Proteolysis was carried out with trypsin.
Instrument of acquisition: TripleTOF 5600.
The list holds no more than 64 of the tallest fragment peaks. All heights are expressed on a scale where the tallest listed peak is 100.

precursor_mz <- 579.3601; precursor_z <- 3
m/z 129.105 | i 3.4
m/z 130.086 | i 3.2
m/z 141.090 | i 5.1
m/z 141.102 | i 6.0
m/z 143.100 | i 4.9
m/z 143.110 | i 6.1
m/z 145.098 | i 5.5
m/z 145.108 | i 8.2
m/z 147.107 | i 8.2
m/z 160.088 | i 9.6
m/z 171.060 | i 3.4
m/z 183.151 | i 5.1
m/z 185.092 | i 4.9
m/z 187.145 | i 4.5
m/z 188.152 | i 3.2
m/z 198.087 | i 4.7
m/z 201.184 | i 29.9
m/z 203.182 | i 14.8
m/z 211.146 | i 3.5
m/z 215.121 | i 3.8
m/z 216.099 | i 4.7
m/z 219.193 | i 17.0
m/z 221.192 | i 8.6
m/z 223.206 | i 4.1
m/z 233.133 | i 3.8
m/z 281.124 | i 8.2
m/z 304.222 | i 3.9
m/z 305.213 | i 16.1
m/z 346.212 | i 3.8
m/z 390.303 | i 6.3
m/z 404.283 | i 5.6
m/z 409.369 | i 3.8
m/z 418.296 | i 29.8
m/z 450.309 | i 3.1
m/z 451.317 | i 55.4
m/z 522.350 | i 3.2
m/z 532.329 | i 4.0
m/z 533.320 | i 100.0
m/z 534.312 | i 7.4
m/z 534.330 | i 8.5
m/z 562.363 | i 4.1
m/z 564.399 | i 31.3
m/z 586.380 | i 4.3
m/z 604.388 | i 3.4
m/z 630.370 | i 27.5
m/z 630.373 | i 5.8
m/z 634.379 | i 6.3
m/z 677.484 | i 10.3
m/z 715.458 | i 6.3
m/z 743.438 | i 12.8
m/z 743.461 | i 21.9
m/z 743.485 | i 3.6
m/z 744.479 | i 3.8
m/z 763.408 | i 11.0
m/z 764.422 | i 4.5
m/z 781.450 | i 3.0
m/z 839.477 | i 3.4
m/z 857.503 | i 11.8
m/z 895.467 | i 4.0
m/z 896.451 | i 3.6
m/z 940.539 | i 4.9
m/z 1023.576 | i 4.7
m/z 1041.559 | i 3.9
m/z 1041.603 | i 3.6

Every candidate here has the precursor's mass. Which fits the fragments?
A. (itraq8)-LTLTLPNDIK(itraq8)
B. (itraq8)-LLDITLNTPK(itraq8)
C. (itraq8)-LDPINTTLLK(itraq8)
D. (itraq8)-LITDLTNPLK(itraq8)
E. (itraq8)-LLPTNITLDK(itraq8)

Answer: C

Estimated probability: 99%
Interpreted peaks: 451.317 is y1 | 564.399 is y2 | 677.484 is y3 | 418.296 is b1 | 533.320 is b2 | 630.373 is b3 | 743.461 is b4 | 857.503 is b5 | 940.539 is b6-H2O | 390.303 is a1 | 198.087 is internal NT-H2O | 211.146 is internal PI | 216.099 is internal NT | 305.213 is whole tag